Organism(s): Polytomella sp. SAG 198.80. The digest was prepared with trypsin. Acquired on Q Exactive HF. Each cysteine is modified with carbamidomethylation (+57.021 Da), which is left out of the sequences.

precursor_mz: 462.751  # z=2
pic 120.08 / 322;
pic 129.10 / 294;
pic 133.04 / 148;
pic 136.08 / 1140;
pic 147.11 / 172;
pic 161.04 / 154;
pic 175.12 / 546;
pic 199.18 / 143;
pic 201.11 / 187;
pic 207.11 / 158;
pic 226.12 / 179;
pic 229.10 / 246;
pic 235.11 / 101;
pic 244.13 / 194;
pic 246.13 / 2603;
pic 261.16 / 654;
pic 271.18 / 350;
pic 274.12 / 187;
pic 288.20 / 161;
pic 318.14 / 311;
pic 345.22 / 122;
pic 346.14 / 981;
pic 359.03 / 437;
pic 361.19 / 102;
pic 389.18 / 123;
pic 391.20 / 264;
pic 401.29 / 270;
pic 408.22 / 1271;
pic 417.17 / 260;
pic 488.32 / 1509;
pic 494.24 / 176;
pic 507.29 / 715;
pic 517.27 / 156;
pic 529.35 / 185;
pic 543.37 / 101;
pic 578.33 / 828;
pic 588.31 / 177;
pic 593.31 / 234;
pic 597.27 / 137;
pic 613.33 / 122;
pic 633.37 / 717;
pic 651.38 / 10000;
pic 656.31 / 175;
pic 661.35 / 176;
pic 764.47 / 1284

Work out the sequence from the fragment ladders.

The precursor m/z of 462.751 at charge 2+ translates to a neutral mass of 923.487 Da.

y series read C-terminus first; origin at water plus a proton (19.018):
y1 175.12: +156.10 = R
y2 288.20: +113.08 = L/I
y3 401.29: +113.09 = L/I
y4 488.32: +87.03 = S
y5 651.38: +163.06 = Y
y6 764.47: +113.09 = L/I
The gap from the last y ion to the whole peptide (MH+) is 160.02, which corresponds to C(+57.02)

CIYSILR matches; calculated mass 923.490 Da. Note that the steps do not separate L from I.

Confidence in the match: firm
Peak assignments: 133.04 -> a1, 136.08 -> immonium Y, 175.12 -> y1, 246.13 -> a2, 271.18 -> y2-17, 274.12 -> b2, 288.20 -> y2, 401.29 -> y3, 488.32 -> y4, 633.37 -> y5-18, 651.38 -> y5, 764.47 -> y6